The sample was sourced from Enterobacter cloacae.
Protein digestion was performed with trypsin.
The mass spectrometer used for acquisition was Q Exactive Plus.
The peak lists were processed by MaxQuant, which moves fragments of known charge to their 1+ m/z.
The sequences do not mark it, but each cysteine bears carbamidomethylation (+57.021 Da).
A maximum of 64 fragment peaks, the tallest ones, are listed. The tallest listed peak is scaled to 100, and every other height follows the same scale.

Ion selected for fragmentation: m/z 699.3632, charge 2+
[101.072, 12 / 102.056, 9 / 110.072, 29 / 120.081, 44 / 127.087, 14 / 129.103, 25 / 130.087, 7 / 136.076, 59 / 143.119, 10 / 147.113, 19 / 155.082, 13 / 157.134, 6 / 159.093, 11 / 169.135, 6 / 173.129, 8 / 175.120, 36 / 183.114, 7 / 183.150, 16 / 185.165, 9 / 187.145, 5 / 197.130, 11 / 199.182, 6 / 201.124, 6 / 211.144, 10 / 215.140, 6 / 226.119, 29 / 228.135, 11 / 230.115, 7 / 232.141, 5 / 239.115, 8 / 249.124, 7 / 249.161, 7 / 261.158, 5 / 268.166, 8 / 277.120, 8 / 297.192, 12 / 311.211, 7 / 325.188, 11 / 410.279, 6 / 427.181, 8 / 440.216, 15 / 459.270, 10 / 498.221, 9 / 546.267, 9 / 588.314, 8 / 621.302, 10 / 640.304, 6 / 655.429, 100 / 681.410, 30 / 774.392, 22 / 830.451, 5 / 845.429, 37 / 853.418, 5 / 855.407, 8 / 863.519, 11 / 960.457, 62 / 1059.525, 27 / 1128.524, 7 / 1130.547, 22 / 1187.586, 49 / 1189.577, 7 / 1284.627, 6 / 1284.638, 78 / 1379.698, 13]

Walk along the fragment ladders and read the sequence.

The precursor at m/z 699.3632 with charge 2+ has a neutral mass of 1396.712 Da.

y ions read from the C-terminal end; the starting point is water plus a proton (19.018):
y1 175.120: +156.102 = R
y? 459.270: +284.150 = perhaps Q + R (order unknown)
y? 588.314: +129.044 = E
y? 774.392: +186.078 = W
y? 845.429: +71.037 = A
y? 960.457: +115.028 = D
y? 1059.525: +99.068 = V
y? 1187.586: +128.061 = perhaps Q, or A + G (order unknown)
y? 1284.638: +97.052 = P
From: last y ion; to: whole peptide (MH+); difference: 113.08 = L/I

b series from the N-terminal end, starting value H+ (1.007):
b2 211.144: +210.137 = perhaps L/I + P (order unknown)
b3 268.166: +57.022 = G

Across the two ladders, b 268.166 to the complement of y 1059.525: 71.04 = A

Reading, N- to C-terminus: LPGAVDAWE[284.150 Da]R (unresolved stretches are given as masses). L = Leu or Ile.

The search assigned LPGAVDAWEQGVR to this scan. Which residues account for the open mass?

284.150 Da is QGV, whose residues add up to 284.148.
Calculated mass 1396.710 Da; observed 1396.712 Da.

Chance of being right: 99%
Annotation:
- 101.072: Imm-Q
- 102.056: Imm-E
- 159.093: Imm-W
- 175.120: y1
- 183.150: a2
- 211.144: b2
- 226.119: PGA internal
- 228.135: GAV internal
- 268.166: b3
- 325.188: PGAV internal
- 440.216: PGAVD internal
- 459.270: y4
- 588.314: y5
- 774.392: y6
- 845.429: y7
- 960.457: y8
- 1059.525: y9
- 1187.586: y11
- 1284.638: y12